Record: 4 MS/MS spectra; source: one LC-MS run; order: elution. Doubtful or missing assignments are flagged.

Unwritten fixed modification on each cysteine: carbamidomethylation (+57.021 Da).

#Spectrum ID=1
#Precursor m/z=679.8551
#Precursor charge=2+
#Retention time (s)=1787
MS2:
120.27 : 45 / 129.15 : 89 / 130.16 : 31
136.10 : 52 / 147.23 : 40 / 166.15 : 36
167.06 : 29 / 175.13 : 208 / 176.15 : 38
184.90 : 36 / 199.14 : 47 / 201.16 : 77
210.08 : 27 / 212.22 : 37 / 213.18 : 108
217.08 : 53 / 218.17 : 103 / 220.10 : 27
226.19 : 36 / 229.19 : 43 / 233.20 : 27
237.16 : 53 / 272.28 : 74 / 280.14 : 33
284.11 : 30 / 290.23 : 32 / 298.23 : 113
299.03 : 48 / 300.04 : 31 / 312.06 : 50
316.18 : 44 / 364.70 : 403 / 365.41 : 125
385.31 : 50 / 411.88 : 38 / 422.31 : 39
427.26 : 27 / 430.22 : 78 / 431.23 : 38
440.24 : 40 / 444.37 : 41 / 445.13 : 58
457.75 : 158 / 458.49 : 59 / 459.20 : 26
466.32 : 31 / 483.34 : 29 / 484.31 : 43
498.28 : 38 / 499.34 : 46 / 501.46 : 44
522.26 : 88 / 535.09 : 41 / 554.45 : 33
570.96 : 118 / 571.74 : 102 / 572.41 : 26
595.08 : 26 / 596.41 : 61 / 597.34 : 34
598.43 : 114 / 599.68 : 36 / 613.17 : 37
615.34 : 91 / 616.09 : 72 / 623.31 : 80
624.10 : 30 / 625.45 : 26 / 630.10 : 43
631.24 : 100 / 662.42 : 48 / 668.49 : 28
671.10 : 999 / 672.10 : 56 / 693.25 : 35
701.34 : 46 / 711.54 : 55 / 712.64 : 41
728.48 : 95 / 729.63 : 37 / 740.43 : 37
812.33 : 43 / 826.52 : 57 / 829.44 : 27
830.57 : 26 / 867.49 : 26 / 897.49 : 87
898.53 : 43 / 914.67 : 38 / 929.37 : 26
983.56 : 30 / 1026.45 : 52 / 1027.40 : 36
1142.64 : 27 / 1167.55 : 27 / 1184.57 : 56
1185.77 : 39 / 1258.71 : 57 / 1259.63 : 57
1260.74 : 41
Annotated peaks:
147.23,y1+ +K
218.17,y2+ +A
631.24,y5+ +RQE
459.20,b4+
615.34,b5+ +R
728.48,b6+ +L
364.70,b6++
129.15,y1-H2O+
570.96,y9-H2O++
867.49,b7-NH3+
671.10,prec-H2O++
729.63,b6+ isotope
Possible peptides:
1. AEEERLRQEAK (0.50)

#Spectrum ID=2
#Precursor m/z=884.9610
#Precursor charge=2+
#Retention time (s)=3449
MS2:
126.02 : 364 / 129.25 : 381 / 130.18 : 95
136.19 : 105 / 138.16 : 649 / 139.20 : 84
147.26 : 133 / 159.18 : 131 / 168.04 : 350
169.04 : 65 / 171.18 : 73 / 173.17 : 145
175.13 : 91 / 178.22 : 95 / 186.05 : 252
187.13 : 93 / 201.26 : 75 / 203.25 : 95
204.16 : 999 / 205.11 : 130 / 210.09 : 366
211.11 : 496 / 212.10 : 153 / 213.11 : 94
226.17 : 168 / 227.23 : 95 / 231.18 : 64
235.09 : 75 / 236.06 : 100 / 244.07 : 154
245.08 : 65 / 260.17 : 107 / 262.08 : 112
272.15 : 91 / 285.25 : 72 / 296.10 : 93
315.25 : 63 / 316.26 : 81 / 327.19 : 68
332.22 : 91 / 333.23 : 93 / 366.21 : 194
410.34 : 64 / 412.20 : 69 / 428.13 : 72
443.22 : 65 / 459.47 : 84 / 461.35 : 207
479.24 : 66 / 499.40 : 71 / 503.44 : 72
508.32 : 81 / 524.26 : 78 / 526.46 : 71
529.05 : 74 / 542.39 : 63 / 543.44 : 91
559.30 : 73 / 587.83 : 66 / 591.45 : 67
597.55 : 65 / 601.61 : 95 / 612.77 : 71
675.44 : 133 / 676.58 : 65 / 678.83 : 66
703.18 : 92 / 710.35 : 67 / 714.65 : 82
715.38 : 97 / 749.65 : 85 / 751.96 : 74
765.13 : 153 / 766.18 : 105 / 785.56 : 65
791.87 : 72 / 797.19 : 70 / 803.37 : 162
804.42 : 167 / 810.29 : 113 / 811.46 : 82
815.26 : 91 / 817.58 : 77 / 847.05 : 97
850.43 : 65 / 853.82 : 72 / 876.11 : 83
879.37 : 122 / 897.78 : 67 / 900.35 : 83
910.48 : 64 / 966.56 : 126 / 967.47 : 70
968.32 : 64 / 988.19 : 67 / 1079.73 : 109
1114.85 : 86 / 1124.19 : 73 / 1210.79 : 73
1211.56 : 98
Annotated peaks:
147.26,y1+ +K
260.17,y2+ +L
461.35,y4+ +NS
675.44,y6+ +TI
1079.73,y9+ +LYQ
1210.79,y10+ +M
244.07,b2+ +DK
559.30,b5+ +SEV
129.25,y1-H2O+
226.17,b2-H2O+
542.39,b5-NH3+
803.37,b7+ or y7+
966.56,y8+ or b8+
876.11,prec-H2O++
136.19,immonium Y
676.58,y6+ isotope
Possible peptides:
1. DKSEVMLYQTINSLK (0.90)
Mods: none | Precursor mass error: -0.1 ppm

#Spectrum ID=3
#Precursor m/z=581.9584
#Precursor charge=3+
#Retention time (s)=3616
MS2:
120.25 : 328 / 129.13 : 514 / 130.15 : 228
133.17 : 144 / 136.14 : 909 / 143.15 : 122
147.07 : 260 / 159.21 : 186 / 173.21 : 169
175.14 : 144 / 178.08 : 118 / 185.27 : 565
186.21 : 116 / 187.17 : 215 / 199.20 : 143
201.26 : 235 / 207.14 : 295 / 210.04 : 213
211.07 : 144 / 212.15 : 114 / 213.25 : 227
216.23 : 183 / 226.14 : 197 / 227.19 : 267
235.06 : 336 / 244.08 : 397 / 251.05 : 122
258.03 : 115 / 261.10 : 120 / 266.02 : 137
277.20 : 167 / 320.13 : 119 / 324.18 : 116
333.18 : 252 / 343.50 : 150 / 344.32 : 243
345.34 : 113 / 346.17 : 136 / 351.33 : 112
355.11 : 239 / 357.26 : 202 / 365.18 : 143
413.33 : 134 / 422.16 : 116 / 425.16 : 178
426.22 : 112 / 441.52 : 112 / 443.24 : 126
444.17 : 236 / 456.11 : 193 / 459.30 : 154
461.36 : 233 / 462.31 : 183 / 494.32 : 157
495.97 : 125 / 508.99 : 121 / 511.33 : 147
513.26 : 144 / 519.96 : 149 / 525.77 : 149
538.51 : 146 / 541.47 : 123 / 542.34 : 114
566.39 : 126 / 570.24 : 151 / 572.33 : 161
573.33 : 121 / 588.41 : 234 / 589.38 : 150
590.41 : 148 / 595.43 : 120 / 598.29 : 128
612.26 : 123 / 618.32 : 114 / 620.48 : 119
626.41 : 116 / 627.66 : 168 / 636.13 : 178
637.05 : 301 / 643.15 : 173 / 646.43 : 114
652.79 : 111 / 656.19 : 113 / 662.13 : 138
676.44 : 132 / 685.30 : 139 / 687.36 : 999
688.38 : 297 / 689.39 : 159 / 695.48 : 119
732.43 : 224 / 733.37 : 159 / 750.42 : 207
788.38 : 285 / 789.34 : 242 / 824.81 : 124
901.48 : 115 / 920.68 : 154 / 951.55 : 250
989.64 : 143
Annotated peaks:
147.07,y1+ +K
333.18,y2+ +W
687.36,y5+ +PEQ
788.38,y6+ +T
901.48,y7+ +L
676.44,y11++
235.06,b2+ +YA
422.16,b8++
129.13,y1-H2O+
443.24,y3-H2O+
444.17,y3-NH3+
207.14,a2+
136.14,immonium Y
688.38,y5+ isotope
Possible peptides:
1. YAASSYLSLTPEQWK (0.90)
Mods: none | Precursor mass error: +1.0 ppm

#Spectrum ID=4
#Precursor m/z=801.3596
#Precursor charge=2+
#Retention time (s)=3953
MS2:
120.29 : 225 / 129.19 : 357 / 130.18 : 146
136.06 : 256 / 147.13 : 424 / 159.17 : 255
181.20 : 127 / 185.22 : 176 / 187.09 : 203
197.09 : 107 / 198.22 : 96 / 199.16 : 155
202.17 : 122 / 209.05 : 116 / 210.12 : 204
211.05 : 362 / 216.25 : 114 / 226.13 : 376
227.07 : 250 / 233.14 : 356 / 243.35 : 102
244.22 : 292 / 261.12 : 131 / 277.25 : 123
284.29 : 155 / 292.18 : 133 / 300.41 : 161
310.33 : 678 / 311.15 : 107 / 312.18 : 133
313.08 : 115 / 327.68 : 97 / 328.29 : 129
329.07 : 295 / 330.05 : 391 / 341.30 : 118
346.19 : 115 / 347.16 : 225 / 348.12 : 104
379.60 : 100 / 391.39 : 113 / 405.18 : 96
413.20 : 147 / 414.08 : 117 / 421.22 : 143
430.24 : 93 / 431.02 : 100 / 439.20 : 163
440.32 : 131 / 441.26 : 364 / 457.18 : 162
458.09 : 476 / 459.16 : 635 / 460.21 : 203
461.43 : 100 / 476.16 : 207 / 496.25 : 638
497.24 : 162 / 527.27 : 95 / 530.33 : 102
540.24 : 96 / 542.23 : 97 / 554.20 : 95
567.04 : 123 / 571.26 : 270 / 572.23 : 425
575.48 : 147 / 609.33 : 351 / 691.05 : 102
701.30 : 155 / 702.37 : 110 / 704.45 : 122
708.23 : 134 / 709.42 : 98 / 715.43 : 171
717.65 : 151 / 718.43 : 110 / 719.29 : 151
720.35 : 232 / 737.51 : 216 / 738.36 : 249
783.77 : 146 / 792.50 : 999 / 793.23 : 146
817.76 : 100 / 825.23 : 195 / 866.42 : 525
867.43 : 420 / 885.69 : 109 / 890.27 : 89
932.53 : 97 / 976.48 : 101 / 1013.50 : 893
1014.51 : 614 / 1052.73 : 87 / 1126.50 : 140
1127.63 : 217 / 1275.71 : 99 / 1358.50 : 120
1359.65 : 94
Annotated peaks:
147.13,y1+ +K
347.16,y3+ +SI
825.23,y7+
413.20,y7++
1358.50,y12+
737.51,y13++ +D
244.22,b2+ +KD
129.19,y1-H2O+
530.33,y5-H2O+
226.13,b2-H2O+
542.23,b5-NH3+
216.25,a2+
792.50,prec-H2O++
136.06,immonium Y
1359.65,y12+ isotope
Possible peptides:
1. KDEADMSNYNSSIK (0.99)
Mods: none | Precursor mass error: +0.5 ppm

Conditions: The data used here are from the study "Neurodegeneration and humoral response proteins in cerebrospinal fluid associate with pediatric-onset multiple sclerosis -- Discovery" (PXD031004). This one is from Homo sapiens. Digestion of the proteins employed trypsin. The data come from Orbitrap Fusion. Low-resolution MS/MS; allow 0.5 m/z on fragment masses.